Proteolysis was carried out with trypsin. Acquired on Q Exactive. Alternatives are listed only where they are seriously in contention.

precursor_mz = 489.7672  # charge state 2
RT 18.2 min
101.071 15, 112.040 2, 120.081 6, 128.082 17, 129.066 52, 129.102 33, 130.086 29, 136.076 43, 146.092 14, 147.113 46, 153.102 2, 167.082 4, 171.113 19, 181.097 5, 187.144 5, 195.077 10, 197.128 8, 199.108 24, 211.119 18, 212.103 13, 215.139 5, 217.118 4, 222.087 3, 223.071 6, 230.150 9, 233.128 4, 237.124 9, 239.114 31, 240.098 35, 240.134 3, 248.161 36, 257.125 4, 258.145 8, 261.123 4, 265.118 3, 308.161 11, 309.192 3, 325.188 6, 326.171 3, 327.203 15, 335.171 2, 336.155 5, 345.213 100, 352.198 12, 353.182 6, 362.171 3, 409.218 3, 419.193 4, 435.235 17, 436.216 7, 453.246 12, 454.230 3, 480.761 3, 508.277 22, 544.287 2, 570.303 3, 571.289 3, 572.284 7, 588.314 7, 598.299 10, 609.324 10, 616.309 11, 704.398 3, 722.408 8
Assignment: QQLTYPTK
Posterior probability: 0.99
PTMs: none | Chemical formula: C44H71N11O14 | Precursor error: +1.7 ppm | Explained intensity: 69% | Backbone bonds with an ion: 6 of 7 | Specificity: one end was not made by the enzyme | Residues the ladder does not order: none
Assignments:
101.071 15 [a1], 112.040 2 [none], 120.081 6 [none], 128.082 17 [none], 129.066 52 [none], 129.102 33 [y1-H2O], 130.086 29 [y1-NH3], 136.076 43 [immonium Y], 146.092 14 [none], 147.113 46 [y1], 153.102 2 [none], 167.082 4 [none], 171.113 19 [internal PT-CO], 181.097 5 [internal PT-H2O], 187.144 5 [internal LT-CO], 195.077 10 [none], 197.128 8 [internal LT-H2O], 199.108 24 [internal PT], 211.119 18 [none], 212.103 13 [none], 215.139 5 [internal LT], 217.118 4 [none], 222.087 3 [none], 223.071 6 [none], 230.150 9 [y2-H2O], 233.128 4 [internal YP-CO], 237.124 9 [internal TY-CO], 239.114 31 [b2-H2O], 240.098 35 [b2-NH3], 240.134 3 [none], 248.161 36 [y2], 257.125 4 [b2], 258.145 8 [none], 261.123 4 [internal YP], 265.118 3 [internal TY], 308.161 11 [none], 309.192 3 [none], 325.188 6 [none], 326.171 3 [none], 327.203 15 [y3-H2O], 335.171 2 [none], 336.155 5 [none], 345.213 100 [y3], 352.198 12 [b3-H2O], 353.182 6 [b3-NH3], 362.171 3 [internal TYP], 409.218 3 [none], 419.193 4 [none], 435.235 17 [none], 436.216 7 [none], 453.246 12 [b4-H2O], 454.230 3 [b4-NH3], 480.761 3 [prec-H2O^2], 508.277 22 [y4], 544.287 2 [none], 570.303 3 [none], 571.289 3 [none], 572.284 7 [none], 588.314 7 [none], 598.299 10 [none], 609.324 10 [y5], 616.309 11 [b5-H2O], 704.398 3 [y6-H2O], 722.408 8 [y6]